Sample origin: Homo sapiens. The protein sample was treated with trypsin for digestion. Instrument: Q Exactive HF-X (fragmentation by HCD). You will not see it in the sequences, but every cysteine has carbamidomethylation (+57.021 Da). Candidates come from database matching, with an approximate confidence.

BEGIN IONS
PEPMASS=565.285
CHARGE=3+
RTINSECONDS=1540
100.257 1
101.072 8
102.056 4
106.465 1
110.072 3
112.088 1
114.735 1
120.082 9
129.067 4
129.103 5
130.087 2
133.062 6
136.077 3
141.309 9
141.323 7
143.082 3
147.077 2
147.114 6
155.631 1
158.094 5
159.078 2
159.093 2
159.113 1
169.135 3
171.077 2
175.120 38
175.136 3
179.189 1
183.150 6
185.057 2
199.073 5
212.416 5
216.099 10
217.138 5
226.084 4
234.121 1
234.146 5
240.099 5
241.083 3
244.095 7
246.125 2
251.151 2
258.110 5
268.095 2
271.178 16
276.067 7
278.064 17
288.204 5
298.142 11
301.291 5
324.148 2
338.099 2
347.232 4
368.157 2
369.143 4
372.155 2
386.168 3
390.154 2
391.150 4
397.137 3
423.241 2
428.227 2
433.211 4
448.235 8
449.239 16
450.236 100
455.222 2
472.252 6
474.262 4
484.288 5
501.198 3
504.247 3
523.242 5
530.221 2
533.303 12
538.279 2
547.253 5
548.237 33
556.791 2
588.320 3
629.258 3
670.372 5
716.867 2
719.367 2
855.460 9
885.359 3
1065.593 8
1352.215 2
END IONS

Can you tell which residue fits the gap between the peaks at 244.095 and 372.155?
Gap: 128.060 | Match: glutamine (Q) | Residue mass: 128.059

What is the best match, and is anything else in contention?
{"NEQEQPLGQWHLSK": 0.99}

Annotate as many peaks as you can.
- 101.072: imm Q
- 102.056: imm E
- 110.072: imm H
- 129.103: y1-H2O+
- 130.087: y1-NH3+
- 147.114: y1+
- 159.093: imm W
- 216.099: a2+
- 226.084: b2-H2O+
- 234.146: y2+
- 244.095: b2+
- 347.232: y3+
- 372.155: b3+
- 428.227: y7++
- 484.288: y4+
- 501.198: b4+
- 533.303: y9++
- 588.320: y10-H2O++
- 629.258: b5+
- 670.372: y5+
- 855.460: y7+
- 1065.593: y9+